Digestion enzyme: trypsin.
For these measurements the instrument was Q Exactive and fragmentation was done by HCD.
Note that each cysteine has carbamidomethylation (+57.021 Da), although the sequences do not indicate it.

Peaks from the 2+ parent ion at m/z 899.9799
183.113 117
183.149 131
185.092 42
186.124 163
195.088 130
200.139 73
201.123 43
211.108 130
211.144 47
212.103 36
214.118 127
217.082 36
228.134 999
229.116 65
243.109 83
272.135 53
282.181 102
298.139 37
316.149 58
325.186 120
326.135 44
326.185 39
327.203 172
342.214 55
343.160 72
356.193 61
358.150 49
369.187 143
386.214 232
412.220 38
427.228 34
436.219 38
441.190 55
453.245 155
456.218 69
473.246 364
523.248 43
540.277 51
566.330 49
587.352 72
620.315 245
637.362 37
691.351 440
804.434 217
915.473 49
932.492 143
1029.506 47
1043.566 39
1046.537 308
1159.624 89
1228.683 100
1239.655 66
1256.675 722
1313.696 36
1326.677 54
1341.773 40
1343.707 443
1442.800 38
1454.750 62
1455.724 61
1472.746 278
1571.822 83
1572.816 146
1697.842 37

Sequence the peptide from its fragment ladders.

Taking the precursor at m/z 899.9799 with its charge of 2+, we get a neutral mass of 1797.945 Da.

y ladder (C-terminus first), start = water + proton (19.018):
y ion 386.214: +367.196 = a stretch of undetermined residues
y ion 473.246: +87.032 = S
y ion 620.315: +147.069 = F
y ion 691.351: +71.036 = A
y ion 804.434: +113.083 = L/I
y ion 932.492: +128.058 = Q
y ion 1046.537: +114.045 = N
y ion 1159.624: +113.087 = L/I
y ion 1256.675: +97.051 = P
y ion 1343.707: +87.032 = S
y ion 1472.746: +129.039 = E
y ion 1571.822: +99.076 = V
Remaining mass between the last y ion and MH+: 227.13 = a gap that fits A + R, or L/I + N, or Q + V (order open)

b series, N-terminal residue first, counted from a proton (1.007):
b2 228.134: +227.127 = a gap that fits A + R, or L/I + N, or Q + V (order open)
b3 327.203: +99.069 = V

That gives [227.127]VESPLNQLAFS[367.196]; these steps do not settle the rest. Leu and Ile weigh the same, so both are written L.

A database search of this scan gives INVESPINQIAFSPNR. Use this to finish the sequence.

227.127 Da is IN, whose residues add up to 227.127.
367.196 Da is PNR, whose residues add up to 367.197.
The peptide's calculated mass is 1797.937 Da.

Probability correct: 99%
Assigned peaks: b2 = 228.134 | y11 = 1256.675 | y12 = 1343.707 | y6 = 691.351 | y4 = 473.246 | y9 = 1046.537 | y13 = 1472.746 | y5 = 620.315 | y3 = 386.214 | y7 = 804.434 | b3 = 327.203 | internal NV-CO = 186.124 | internal PINQ = 453.245 | y14 13C = 1572.816 | y3-NH3 = 369.187 | y8 = 932.492 | internal PI-CO = 183.149 | b2-NH3 = 211.108 | internal NV = 214.118 | internal PIN = 325.186 | y10 = 1159.624 | y14 = 1571.822 | internal NQ = 243.109 | a2 = 200.139 | internal NVE = 343.160 | y4-NH3 = 456.218 | y11-NH3 = 1239.655 | internal VE = 229.116 | y13-H2O = 1454.750 | y13-NH3 = 1455.724 | internal INQ = 356.193 | internal VES = 316.149 | y12-NH3 = 1326.677 | y2-NH3 = 272.135 | y8-NH3 = 915.473 | internal PINQI = 566.330 | y9-NH3 = 1029.506 | internal PI = 211.144 | internal VE-CO = 201.123 | internal SP = 185.092 | internal SPIN = 412.220 | internal PINQIA = 637.362 | internal VES-H2O = 298.139 | internal ES = 217.082 | internal PN = 212.103 | internal NQIA = 427.228
Further peaks fit a co-eluting peptide: GHYTIGKEIVDLALDR/2 at m/z 900.48, with b2 = 195.088 | b3 = 358.150 | y5 = 587.352 | y9 = 1043.566 | y11 = 1228.683 | y12 = 1341.773